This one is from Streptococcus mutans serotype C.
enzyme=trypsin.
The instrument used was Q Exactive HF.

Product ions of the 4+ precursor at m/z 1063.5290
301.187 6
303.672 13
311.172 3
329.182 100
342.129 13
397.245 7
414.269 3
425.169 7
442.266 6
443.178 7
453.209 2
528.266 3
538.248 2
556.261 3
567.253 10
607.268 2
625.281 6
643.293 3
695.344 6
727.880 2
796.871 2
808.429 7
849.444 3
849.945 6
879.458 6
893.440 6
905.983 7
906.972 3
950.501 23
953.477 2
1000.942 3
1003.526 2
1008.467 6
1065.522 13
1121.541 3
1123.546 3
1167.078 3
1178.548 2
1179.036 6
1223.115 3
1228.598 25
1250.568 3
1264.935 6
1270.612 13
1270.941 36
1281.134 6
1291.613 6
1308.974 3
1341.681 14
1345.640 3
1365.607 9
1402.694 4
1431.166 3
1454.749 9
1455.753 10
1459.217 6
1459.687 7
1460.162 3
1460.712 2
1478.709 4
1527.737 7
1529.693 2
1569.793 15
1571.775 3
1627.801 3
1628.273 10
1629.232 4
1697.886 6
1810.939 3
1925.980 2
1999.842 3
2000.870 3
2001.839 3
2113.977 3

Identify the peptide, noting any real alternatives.
TNLLPEDTISLHDIEDLNYEDIKDLLYDAALKNYDR (confidence 99%)

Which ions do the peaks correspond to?
453.209 [y3] | 567.253 [y4] | 695.344 [y5] | 808.429 [y6] | 879.458 [y7] | 950.501 [y8] | 1065.522 [y9] | 1228.598 [y10] | 1341.681 [y11] | 1454.749 [y12] | 727.880 [y12^2+] | 1569.793 [y13] | 1697.886 [y14] | 849.444 [y14^2+] | 1810.939 [y15] | 905.983 [y15^2+] | 1925.980 [y16] | 1223.115 [y20^2+] | 1459.217 [y24^2+] | 1527.737 [y25^2+] | 1627.801 [y27^2+] | 1270.612 [y32^3+] | 329.182 [b3] | 442.266 [b4] | 311.172 [b3-18] | 301.187 [a3] | 414.269 [a4] | 342.129 [int(PED)] | 443.178 [int(PEDT)] | 556.261 [int(PEDTI)] | 643.293 [int(PEDTIS)] | 1270.941 [y32^3+ isotope] | 1455.753 [y12 isotope]

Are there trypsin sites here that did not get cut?
The missed-cleavage count is 2, with no cut after K23 and K32.

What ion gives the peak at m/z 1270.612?
Peak at m/z 1270.612, assigned y32^3+: the last 32 residues (PEDTISLHDIEDLNYEDIKDLLYDAALKNYDR), charge 3+.

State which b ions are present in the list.
b3 and b4.

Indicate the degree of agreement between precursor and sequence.
Theoretical m/z 1063.5299; mass error -0.9 ppm.